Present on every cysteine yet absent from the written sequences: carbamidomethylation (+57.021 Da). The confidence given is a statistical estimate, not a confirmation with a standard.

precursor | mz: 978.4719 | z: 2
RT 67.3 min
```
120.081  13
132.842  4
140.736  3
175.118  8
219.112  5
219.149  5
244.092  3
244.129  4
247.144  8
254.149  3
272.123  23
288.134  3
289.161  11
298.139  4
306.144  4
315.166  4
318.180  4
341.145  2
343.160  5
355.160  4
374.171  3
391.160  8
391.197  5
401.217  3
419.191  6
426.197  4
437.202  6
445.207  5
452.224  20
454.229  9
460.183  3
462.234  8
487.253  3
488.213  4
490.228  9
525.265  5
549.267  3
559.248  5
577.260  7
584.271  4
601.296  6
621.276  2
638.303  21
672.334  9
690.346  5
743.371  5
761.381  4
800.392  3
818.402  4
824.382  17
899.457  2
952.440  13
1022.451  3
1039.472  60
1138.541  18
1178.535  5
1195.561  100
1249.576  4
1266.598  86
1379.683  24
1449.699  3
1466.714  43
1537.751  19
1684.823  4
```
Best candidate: GDVFASLAGVSQWWYNR, 0.99
Calculated mass: 1954.9326 Da; Share of listed intensity explained: 87%; Bond coverage: 14 of 16
Interpreted peaks: y9 1195.561, y10 1266.598, y7 1039.472, y12 1466.714, y11 1379.683, b3 272.123, y4 638.303, y3 452.224, y13 1537.751, y8 1138.541, y5 824.382, F immonium 120.081, y6 952.440, y2 289.161, b7-H2O 672.334, b5 490.228, y1 175.118, int(VF) 247.144, a5 462.234, b6 577.260, b4 419.191, a4 391.197, b6-H2O 559.248, int(FA) 219.112, b7 690.346, b8-H2O 743.371, int(VF-CO) 219.149, y9-NH3 1178.535, b9 818.402, b8 761.381, y10-NH3 1249.576, int(VFA) 318.180, int(FAS) 306.144, y14 1684.823, a3 244.129, int(VSQ) 315.166, int(FAS-H2O) 288.134, b9-H2O 800.392, y12-NH3 1449.699, a6 549.267, y7-NH3 1022.451, y4-NH3 621.276, b10-H2O 899.457

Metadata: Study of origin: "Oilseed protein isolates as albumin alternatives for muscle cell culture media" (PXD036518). Enzymatic digestion was performed using trypsin. MS2 spectra: HCD, acquired on Orbitrap Exploris 480.